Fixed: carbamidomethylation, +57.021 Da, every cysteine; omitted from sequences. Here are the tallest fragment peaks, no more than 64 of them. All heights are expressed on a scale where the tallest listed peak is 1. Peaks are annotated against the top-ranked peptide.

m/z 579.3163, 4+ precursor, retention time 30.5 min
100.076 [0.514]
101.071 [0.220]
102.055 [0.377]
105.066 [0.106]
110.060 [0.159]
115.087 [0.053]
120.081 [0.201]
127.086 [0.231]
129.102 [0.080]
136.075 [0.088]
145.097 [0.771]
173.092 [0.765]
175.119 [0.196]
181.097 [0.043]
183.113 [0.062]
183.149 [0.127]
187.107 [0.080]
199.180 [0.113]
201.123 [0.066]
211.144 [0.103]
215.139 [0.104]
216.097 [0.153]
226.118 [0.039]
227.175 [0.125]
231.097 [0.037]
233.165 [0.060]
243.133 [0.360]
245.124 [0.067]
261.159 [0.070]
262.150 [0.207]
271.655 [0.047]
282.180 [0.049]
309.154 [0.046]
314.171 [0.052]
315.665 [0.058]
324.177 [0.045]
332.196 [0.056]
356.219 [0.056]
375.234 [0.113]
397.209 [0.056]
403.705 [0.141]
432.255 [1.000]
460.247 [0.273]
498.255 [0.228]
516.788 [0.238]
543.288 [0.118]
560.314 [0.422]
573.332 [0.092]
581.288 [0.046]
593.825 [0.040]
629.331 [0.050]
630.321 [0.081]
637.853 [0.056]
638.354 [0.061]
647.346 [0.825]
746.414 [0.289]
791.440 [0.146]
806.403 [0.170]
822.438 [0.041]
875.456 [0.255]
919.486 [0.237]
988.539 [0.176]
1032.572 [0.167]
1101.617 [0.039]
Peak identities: no ion series assigned
Shortlist: no reliable match

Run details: The sample is from Homo sapiens. Sample conditions: strain: HEK293T; material: cell lysate; genotype: transient expression of GFP-TLNRD1; treatment: GFP-TLNRD1 bait; medium: DMEM with 10% fetal bovine serum; extract: GFP-Trap pulldown. Digested with trypsin. Setup: Orbitrap Fusion Lumos, HCD.